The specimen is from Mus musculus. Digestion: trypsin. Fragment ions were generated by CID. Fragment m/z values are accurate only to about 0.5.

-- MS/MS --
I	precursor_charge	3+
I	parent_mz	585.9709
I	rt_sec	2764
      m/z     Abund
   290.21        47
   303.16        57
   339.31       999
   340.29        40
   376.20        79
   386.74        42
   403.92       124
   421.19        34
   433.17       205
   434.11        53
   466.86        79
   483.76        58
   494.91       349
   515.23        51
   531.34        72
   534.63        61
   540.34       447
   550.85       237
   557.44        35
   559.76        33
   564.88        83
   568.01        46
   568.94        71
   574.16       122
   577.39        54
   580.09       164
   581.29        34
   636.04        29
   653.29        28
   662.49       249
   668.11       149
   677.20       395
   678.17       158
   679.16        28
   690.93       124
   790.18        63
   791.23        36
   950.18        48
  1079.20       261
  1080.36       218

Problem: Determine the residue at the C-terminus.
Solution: K, lysine.

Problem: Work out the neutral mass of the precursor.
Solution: 1754.891 Da = 3 × (m/z − 1.00728).

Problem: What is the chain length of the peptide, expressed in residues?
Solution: The peptide is 12 residues long.

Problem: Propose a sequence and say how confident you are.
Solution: (+229.16)-EGVSSTC(+57.02)EPFGK(+229.16) [0.99]

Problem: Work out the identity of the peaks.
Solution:
339.31  y4++
376.20  y1
403.92  y5++
433.17  y2
434.11  y2 isotope
483.76  y6++
515.23  b3
540.34  b8++
574.16  a4
653.29  b10-H2O++
662.49  b10++
677.20  y4
678.17  y4 isotope
690.93  b11++ or y11-NH3++
790.18  b6
791.23  b6 isotope
950.18  b7
1079.20  b8
1080.36  b8 isotope